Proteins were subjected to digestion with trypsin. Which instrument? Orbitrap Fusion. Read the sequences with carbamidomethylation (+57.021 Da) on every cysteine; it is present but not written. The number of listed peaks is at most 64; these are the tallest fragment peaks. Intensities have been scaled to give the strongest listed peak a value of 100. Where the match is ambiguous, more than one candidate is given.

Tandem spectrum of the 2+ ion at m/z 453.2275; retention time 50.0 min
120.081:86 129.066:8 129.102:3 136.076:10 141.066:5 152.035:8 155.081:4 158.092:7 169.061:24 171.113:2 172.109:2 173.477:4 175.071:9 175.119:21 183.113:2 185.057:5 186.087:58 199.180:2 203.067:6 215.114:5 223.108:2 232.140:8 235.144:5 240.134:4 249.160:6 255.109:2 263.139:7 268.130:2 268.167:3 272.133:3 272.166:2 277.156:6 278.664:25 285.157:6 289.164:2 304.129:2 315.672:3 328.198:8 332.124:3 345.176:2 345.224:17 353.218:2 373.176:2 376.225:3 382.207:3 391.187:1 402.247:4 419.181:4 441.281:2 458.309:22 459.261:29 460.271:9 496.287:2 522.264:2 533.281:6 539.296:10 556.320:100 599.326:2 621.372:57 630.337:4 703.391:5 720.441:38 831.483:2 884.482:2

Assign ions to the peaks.
120.08 immonium F; 155.08 PG internal; 158.09 y1-NH3; 171.11 GL internal; 175.07 a2; 175.12 y1; 185.06 b2-H2O; 203.07 b2; 268.17 PGL internal; 272.13 y2-NH3; 278.66 y5²⁺; 289.16 y2; 332.12 b3-H2O; 382.21 PGLN internal; 402.25 y3; 539.30 y5-NH3; 556.32 y5; 703.39 y6

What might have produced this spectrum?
{"DSFPGLNR": "99%"}
Apparently also in the isolation window: GQVYILGR/2 at m/z 453.26, with 186.09 b2; 232.14 y2; 285.16 b3; 345.22 y3; 458.31 y4; 621.37 y5; 720.44 y6